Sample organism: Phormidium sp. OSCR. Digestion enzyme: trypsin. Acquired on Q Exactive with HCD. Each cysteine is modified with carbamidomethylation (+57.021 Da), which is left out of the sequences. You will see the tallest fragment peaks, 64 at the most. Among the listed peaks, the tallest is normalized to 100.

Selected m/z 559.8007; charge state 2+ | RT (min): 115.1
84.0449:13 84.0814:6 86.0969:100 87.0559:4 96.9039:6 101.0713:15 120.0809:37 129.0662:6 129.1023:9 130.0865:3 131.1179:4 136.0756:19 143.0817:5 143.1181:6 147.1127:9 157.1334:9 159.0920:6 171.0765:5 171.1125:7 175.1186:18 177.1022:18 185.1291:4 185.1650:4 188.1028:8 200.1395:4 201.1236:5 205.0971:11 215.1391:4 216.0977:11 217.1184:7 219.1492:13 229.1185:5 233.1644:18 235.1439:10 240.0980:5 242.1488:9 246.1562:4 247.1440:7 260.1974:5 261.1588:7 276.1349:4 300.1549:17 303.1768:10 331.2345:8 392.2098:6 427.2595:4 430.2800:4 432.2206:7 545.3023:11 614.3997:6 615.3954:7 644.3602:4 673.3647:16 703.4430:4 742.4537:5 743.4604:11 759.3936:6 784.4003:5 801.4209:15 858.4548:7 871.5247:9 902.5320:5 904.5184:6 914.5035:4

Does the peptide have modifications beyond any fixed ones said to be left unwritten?
None to report.

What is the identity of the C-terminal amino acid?
Arginine, symbol R.

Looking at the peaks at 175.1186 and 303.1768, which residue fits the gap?
Here the gap is 128.0582, a match for glutamine (Q) with its residue mass of 128.0586.

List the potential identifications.
GFIQQLEQR
Probability: 0.99

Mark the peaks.
84.0449 immonium E-H2O
86.0969 immonium L/I
101.0713 immonium Q
120.0809 immonium F
175.1186 y1
177.1022 a2
205.0971 b2
233.1644 int FI-CO
242.1488 int IQ
261.1588 int FI
303.1768 y2
392.2098 y6-H2O²⁺
432.2206 y3
545.3023 y4
673.3647 y5
784.4003 y6-NH3
801.4209 y6
914.5035 y7

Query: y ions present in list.
y1, y2, y3, y4, y5, y6 and y7.

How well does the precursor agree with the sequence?
Error in ppm: -1.0 (calculated m/z 559.8013).

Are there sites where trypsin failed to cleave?
Count: 0.

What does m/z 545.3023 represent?
m/z 545.3023 represents y4, namely the last 4 residues (LEQR), charge 1+.